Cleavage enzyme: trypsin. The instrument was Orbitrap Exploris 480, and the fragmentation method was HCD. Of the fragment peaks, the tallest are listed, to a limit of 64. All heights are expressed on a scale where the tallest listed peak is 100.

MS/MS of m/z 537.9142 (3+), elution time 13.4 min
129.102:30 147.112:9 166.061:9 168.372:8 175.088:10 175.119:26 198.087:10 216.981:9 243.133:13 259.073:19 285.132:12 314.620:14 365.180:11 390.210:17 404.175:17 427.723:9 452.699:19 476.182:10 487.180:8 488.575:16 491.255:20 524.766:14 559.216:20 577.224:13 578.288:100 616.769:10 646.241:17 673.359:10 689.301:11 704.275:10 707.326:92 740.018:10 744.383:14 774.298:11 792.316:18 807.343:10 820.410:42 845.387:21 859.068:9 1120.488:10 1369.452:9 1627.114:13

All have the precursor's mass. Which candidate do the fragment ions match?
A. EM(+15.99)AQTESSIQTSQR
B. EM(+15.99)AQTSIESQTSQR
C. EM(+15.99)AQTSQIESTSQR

Choice C (EM(+15.99)AQTSQIESTSQR). The number of matched b and y ions is 5 for A, 5 for B and 9 for C.

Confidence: secure, 99%
Fragment annotation: 175.12 is y1, 390.21 is y3, 491.26 is y4, 578.29 is y5, 707.33 is y6, 820.41 is y7, 476.18 is b4, 577.22 is b5, 792.32 is b7, 259.07 is b2-18, 559.22 is b5-18, 646.24 is b6-18, 774.30 is b7-18, 243.13 is internal IE, 404.18 is internal STSQ